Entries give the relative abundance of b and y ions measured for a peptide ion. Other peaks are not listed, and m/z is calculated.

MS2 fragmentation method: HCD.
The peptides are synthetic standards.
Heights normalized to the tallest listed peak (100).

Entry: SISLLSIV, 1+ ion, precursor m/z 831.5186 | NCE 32
mz=201.123, abundance=100, annotation=b2
mz=288.155, abundance=24, annotation=b3
mz=401.239, abundance=47, annotation=b4
mz=514.324, abundance=56, annotation=b5
mz=714.440, abundance=10, annotation=b7

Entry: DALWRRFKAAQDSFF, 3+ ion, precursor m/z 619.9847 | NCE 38
mz=166.086, abundance=100, annotation=y1
mz=187.071, abundance=9, annotation=b2
mz=300.155, abundance=4, annotation=b3
mz=313.155, abundance=16, annotation=y2
mz=399.722, abundance=2, annotation=b6(2+)
mz=537.304, abundance=7, annotation=b8(2+)
mz=572.822, abundance=4, annotation=b9(2+)
mz=608.341, abundance=12, annotation=b10(2+)
mz=672.370, abundance=40, annotation=b11(2+)
mz=729.884, abundance=96, annotation=b12(2+)
mz=773.400, abundance=39, annotation=b13(2+)
mz=846.934, abundance=7, annotation=b14(2+)
mz=945.505, abundance=5, annotation=b7

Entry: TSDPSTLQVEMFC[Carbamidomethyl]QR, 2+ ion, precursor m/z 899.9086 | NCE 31
mz=175.119, abundance=12, annotation=y1
mz=303.178, abundance=4, annotation=y2
mz=304.114, abundance=13, annotation=b3
mz=401.167, abundance=4, annotation=b4
mz=463.208, abundance=24, annotation=y3
mz=589.246, abundance=4, annotation=b6
mz=610.277, abundance=35, annotation=y4
mz=702.330, abundance=17, annotation=b7
mz=741.317, abundance=44, annotation=y5
mz=748.355, abundance=26, annotation=y12(2+)
mz=830.389, abundance=6, annotation=b8
mz=870.360, abundance=85, annotation=y6
mz=969.428, abundance=94, annotation=y7
mz=1097.487, abundance=100, annotation=y8
mz=1210.571, abundance=47, annotation=y9
mz=1311.618, abundance=29, annotation=y10
mz=1398.650, abundance=21, annotation=y11
mz=1495.703, abundance=21, annotation=y12

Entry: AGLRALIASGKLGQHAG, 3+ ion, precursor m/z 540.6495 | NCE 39
mz=129.066, abundance=3, annotation=b2
mz=147.076, abundance=11, annotation=y2
mz=235.111, abundance=1, annotation=y5(2+)
mz=242.150, abundance=2, annotation=b3
mz=284.135, abundance=49, annotation=y3
mz=291.690, abundance=7, annotation=b6(2+)
mz=348.232, abundance=2, annotation=b7(2+)
mz=355.701, abundance=4, annotation=y7(2+)
mz=383.750, abundance=1, annotation=b8(2+)
mz=384.212, abundance=4, annotation=y8(2+)
mz=398.251, abundance=14, annotation=b4
mz=412.194, abundance=4, annotation=y4
mz=427.266, abundance=2, annotation=b9(2+)
mz=427.728, abundance=5, annotation=y9(2+)
mz=463.246, abundance=2, annotation=y10(2+)
mz=469.215, abundance=29, annotation=y5
mz=469.288, abundance=18, annotation=b5
mz=519.825, abundance=3, annotation=b11(2+)
mz=576.367, abundance=15, annotation=b12(2+)
mz=582.299, abundance=17, annotation=y6
mz=582.372, abundance=100, annotation=b6
mz=604.877, abundance=6, annotation=b13(2+)
mz=668.907, abundance=11, annotation=b14(2+)
mz=695.456, abundance=63, annotation=b7
mz=710.394, abundance=6, annotation=y7
mz=737.436, abundance=7, annotation=b15(2+)
mz=766.493, abundance=38, annotation=b8
mz=767.416, abundance=6, annotation=y8
mz=853.525, abundance=15, annotation=b9
mz=854.448, abundance=12, annotation=y9
mz=910.547, abundance=26, annotation=b10
mz=925.485, abundance=9, annotation=y10
mz=1038.642, abundance=5, annotation=b11

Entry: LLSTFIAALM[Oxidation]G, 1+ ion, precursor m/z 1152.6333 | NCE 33
mz=223.075, abundance=85, annotation=y2
mz=227.175, abundance=28, annotation=b2
mz=314.207, abundance=14, annotation=b3
mz=336.159, abundance=100, annotation=y3
mz=407.196, abundance=34, annotation=y4
mz=478.233, abundance=48, annotation=y5
mz=562.324, abundance=60, annotation=b5
mz=591.317, abundance=81, annotation=y6
mz=675.408, abundance=18, annotation=b6
mz=746.445, abundance=25, annotation=b7
mz=817.482, abundance=43, annotation=b8
mz=930.566, abundance=9, annotation=b9

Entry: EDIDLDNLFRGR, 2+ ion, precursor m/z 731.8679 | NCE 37
mz=175.119, abundance=9, annotation=y1
mz=232.140, abundance=15, annotation=y2
mz=245.077, abundance=27, annotation=b2
mz=358.161, abundance=3, annotation=b3
mz=381.722, abundance=100, annotation=y6(2+)
mz=388.242, abundance=2, annotation=y3
mz=439.236, abundance=7, annotation=y7(2+)
mz=473.188, abundance=7, annotation=b4
mz=495.778, abundance=75, annotation=y8(2+)
mz=535.310, abundance=3, annotation=y4
mz=553.291, abundance=7, annotation=y9(2+)
mz=586.272, abundance=1, annotation=b5
mz=609.833, abundance=45, annotation=y10(2+)
mz=648.394, abundance=3, annotation=y5
mz=667.347, abundance=7, annotation=y11(2+)
mz=762.437, abundance=8, annotation=y6
mz=877.464, abundance=3, annotation=y7
mz=990.548, abundance=2, annotation=y8
mz=1105.575, abundance=2, annotation=y9
mz=1288.617, abundance=2, annotation=b11

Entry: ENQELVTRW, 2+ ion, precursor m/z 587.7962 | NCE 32
mz=205.097, abundance=20, annotation=y1
mz=244.093, abundance=10, annotation=b2
mz=361.198, abundance=18, annotation=y2
mz=372.151, abundance=10, annotation=b3
mz=462.246, abundance=80, annotation=y3
mz=501.194, abundance=6, annotation=b4
mz=561.314, abundance=100, annotation=y4
mz=614.278, abundance=1, annotation=b5
mz=674.398, abundance=90, annotation=y5
mz=803.441, abundance=64, annotation=y6
mz=931.500, abundance=31, annotation=y7
mz=970.495, abundance=4, annotation=b8

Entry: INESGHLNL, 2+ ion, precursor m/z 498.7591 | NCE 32
mz=132.102, abundance=33, annotation=y1
mz=228.134, abundance=76, annotation=b2
mz=246.145, abundance=12, annotation=y2
mz=357.177, abundance=10, annotation=b3
mz=359.229, abundance=5, annotation=y3
mz=433.212, abundance=8, annotation=b8(2+)
mz=496.288, abundance=20, annotation=y4
mz=553.309, abundance=25, annotation=y5
mz=638.289, abundance=77, annotation=b6
mz=640.341, abundance=50, annotation=y6
mz=751.373, abundance=30, annotation=b7
mz=769.384, abundance=52, annotation=y7
mz=865.416, abundance=16, annotation=b8
mz=883.427, abundance=100, annotation=y8

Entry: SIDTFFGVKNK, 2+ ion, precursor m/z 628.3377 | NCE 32
mz=147.113, abundance=9, annotation=y1
mz=201.123, abundance=54, annotation=b2
mz=261.156, abundance=28, annotation=y2
mz=316.150, abundance=31, annotation=b3
mz=346.708, abundance=2, annotation=y6(2+)
mz=389.251, abundance=33, annotation=y3
mz=417.198, abundance=18, annotation=b4
mz=420.242, abundance=6, annotation=y7(2+)
mz=470.766, abundance=10, annotation=y8(2+)
mz=488.319, abundance=8, annotation=y4
mz=528.280, abundance=27, annotation=y9(2+)
mz=545.341, abundance=46, annotation=y5
mz=564.266, abundance=4, annotation=b5
mz=584.822, abundance=5, annotation=y10(2+)
mz=692.409, abundance=68, annotation=y6
mz=839.477, abundance=39, annotation=y7
mz=940.525, abundance=37, annotation=y8
mz=1055.552, abundance=100, annotation=y9
mz=1109.563, abundance=3, annotation=b10

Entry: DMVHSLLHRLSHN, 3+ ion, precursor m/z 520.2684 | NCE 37
mz=133.061, abundance=76, annotation=y1
mz=247.075, abundance=100, annotation=b2
mz=270.120, abundance=27, annotation=y2
mz=346.143, abundance=6, annotation=b3
mz=357.152, abundance=10, annotation=y3
mz=382.202, abundance=14, annotation=y6(2+)
mz=438.744, abundance=15, annotation=y7(2+)
mz=470.236, abundance=10, annotation=y4
mz=483.202, abundance=12, annotation=b4
mz=495.286, abundance=11, annotation=y8(2+)
mz=538.802, abundance=77, annotation=y9(2+)
mz=545.285, abundance=9, annotation=b9(2+)
mz=570.234, abundance=10, annotation=b5
mz=601.827, abundance=4, annotation=b10(2+)
mz=607.331, abundance=71, annotation=y10(2+)
mz=626.337, abundance=17, annotation=y5
mz=645.343, abundance=10, annotation=b11(2+)
mz=656.865, abundance=15, annotation=y11(2+)
mz=683.318, abundance=5, annotation=b6
mz=763.396, abundance=44, annotation=y6
mz=876.480, abundance=23, annotation=y7
mz=989.564, abundance=19, annotation=y8
mz=1076.596, abundance=37, annotation=y9

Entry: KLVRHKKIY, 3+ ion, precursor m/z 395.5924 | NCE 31
mz=182.081, abundance=58, annotation=y1
mz=242.186, abundance=3, annotation=b2
mz=295.165, abundance=21, annotation=y2
mz=317.711, abundance=5, annotation=b5(2+)
mz=381.758, abundance=58, annotation=b6(2+)
mz=423.260, abundance=8, annotation=y3
mz=445.806, abundance=19, annotation=b7(2+)
mz=472.295, abundance=36, annotation=y7(2+)
mz=502.348, abundance=19, annotation=b8(2+)
mz=528.837, abundance=100, annotation=y8(2+)
mz=634.415, abundance=22, annotation=b5
mz=762.510, abundance=36, annotation=b6

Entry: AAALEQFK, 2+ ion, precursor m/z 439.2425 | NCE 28
mz=143.081, abundance=57, annotation=b2
mz=147.113, abundance=4, annotation=y1
mz=214.119, abundance=20, annotation=b3
mz=294.181, abundance=12, annotation=y2
mz=327.203, abundance=1, annotation=b4
mz=332.687, abundance=6, annotation=y5(2+)
mz=368.205, abundance=4, annotation=y6(2+)
mz=403.724, abundance=2, annotation=y7(2+)
mz=422.240, abundance=9, annotation=y3
mz=551.282, abundance=41, annotation=y4
mz=664.366, abundance=47, annotation=y5
mz=735.404, abundance=100, annotation=y6
mz=806.441, abundance=16, annotation=y7